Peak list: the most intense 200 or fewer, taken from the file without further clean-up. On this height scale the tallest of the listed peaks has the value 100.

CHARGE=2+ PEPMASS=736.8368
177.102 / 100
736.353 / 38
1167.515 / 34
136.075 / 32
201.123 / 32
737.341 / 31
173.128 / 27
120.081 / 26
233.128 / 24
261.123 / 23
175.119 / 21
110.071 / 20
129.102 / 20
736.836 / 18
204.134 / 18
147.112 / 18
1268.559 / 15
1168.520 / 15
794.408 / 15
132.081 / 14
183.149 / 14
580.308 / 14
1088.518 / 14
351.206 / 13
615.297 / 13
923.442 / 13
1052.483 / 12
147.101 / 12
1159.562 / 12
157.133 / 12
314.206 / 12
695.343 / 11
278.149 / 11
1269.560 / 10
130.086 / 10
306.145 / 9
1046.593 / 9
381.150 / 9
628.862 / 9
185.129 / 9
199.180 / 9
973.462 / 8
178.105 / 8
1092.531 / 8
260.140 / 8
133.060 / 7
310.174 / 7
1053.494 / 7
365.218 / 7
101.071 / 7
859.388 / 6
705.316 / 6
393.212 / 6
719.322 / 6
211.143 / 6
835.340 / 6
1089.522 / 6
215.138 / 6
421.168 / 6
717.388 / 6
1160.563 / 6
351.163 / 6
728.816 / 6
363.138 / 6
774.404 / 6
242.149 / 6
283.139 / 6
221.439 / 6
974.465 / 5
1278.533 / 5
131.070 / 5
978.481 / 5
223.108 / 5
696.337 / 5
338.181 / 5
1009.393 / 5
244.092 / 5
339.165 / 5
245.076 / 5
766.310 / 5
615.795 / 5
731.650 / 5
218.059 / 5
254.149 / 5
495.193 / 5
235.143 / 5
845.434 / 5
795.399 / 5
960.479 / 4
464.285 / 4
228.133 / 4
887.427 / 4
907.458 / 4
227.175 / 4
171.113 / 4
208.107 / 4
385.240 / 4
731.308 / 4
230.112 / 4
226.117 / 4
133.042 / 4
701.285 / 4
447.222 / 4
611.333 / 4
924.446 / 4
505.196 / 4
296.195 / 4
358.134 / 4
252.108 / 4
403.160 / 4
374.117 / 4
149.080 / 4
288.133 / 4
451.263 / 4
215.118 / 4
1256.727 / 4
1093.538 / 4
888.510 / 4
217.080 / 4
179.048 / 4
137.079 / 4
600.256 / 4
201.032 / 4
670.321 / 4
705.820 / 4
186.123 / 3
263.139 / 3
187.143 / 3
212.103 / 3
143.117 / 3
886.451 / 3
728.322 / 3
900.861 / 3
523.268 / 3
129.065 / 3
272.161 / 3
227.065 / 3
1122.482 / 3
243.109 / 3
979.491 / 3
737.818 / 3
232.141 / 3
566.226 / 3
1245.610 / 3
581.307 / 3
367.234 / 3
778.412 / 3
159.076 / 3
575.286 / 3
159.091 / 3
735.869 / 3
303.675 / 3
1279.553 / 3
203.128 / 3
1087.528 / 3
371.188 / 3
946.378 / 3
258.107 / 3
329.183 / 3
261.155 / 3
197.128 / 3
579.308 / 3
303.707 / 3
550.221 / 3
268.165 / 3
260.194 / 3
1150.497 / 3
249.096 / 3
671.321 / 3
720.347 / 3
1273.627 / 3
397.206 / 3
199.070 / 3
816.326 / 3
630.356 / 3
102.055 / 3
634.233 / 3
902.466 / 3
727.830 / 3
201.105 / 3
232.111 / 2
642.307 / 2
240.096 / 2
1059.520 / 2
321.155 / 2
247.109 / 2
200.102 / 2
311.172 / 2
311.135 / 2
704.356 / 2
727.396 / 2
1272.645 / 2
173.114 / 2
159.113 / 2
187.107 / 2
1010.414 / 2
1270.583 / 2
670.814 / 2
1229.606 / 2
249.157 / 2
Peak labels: y1 +K at 147.112, y2 +G at 204.134, y3 +F at 351.206, y4 +I at 464.285, y5 +D at 579.308, y7 +AQ at 778.412, y8 +E at 907.458, y9 +A at 978.481, y10 +N at 1092.531, y11++ +H at 615.297, b2 +DQ at 244.092, b3 +H at 381.150, b4 +N at 495.193, b5 +A at 566.226, b7 +EA at 766.310, b9 +QD at 1009.393, b9++ at 505.196, b10 +I at 1122.482, y1-H2O at 129.102, y1-NH3 at 130.086, y2-H2O at 186.123, y2-NH3 at 187.107, y9-H2O at 960.479, y12-H2O++ at 670.321, y12-NH3++ at 670.814, b2-NH3 at 227.065, b3-H2O at 363.138, precursor-H2O++ at 727.830, precursor-NH3++ at 728.322, precursor++ at 736.836, immonium Q at 101.071, immonium E at 102.055, immonium H at 110.071, immonium F at 120.081, y11++ iso1 at 615.795, y12-NH3++ iso1 at 671.321, precursor++ iso1 at 737.341, y9 iso1 at 979.491, y10 iso1 at 1093.538
Suggested sequence: DQHNAEAQDIFGK 90%
Modifications: none
Chemical formula: C62H93N19O23
Calculated mass: 1471.6692 Da
Precursor mass error: -6.9 ppm
Matched intensity: 22%
Bonds covered: 11 of 12
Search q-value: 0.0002
Organism: Homo sapiens
Residues whose order the peaks leave open: D1-Q2

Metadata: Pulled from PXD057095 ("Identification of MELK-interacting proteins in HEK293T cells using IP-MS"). The origin of the sample is Homo sapiens. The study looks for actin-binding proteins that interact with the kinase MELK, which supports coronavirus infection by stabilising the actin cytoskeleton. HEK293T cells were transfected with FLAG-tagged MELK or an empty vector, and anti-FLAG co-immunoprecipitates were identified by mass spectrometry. Experimental condition: strain: HEK293T; material: cell lysate; extract: anti-FLAG immunoprecipitate, 3×FLAG peptide eluate; time: 48 h after transfection. The proteins had been digested by trypsin. Run on Q Exactive HF, fragmented with HCD.